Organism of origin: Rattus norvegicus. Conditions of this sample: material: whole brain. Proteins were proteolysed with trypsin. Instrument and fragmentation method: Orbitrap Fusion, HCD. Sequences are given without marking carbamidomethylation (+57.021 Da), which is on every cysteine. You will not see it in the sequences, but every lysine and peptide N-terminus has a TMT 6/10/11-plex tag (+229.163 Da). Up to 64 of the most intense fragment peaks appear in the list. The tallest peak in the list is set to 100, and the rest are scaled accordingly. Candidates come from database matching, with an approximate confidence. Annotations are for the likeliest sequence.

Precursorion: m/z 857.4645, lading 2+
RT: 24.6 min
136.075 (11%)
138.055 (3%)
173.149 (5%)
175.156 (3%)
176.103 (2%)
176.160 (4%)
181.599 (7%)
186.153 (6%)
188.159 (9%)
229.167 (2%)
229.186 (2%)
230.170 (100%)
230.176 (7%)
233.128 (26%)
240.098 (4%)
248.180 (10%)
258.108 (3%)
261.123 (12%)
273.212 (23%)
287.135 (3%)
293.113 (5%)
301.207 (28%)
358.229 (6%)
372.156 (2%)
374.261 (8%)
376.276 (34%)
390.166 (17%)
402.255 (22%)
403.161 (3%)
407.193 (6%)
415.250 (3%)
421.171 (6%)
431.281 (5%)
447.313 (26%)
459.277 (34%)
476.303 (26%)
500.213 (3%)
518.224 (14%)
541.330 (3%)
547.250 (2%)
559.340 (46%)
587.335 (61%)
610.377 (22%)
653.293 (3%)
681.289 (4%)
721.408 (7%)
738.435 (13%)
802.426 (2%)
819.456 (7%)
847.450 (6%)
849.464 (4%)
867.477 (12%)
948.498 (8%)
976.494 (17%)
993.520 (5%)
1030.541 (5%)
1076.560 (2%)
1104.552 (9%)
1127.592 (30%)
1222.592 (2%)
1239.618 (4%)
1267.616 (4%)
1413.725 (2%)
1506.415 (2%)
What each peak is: 376.276 y1, 447.313 y2, 610.377 y3, 738.435 y4, 867.477 y5, 1030.541 y6, 1127.592 y7, 1413.725 y10, 301.207 b1, 402.255 b2, 459.277 b3, 587.335 b4, 847.450 b6, 976.494 b7, 1104.552 b8, 1267.616 b9, 721.408 y4-NH3, 849.464 y5-H2O, 273.212 a1, 374.261 a2, 431.281 a3, 559.340 a4, 819.456 a6, 948.498 a7, 1076.560 a8, 1239.618 a9, 233.128 int PY-CO, 240.098 int EQ-H2O, 258.108 int EQ, 261.123 int PY, 287.135 int TGQ, 293.113 int YE, 372.156 int PYE-H2O, 390.166 int PYE, 403.161 int YEQ-H2O, 421.171 int YEQ, 518.224 int QPYE, 681.289 int PYEQY, 136.075 immonium Y, 230.170 whole tag
Likeliest peptide: ATGQPYEQYAK, 99%
Mods: only the fixed ones
Molecular formula: C72[13C]8H122N16[15N]2O23
Calculated monoisotopic mass: 1712.9139 Da
Explained intensity: 84%
Bonds covered: 10 of 10
Source protein: Auxilin (Dnajc6, A0A8I6AMT9)
Protein positions: 936-946
Species: Rattus norvegicus
Residues the ladder does not order: none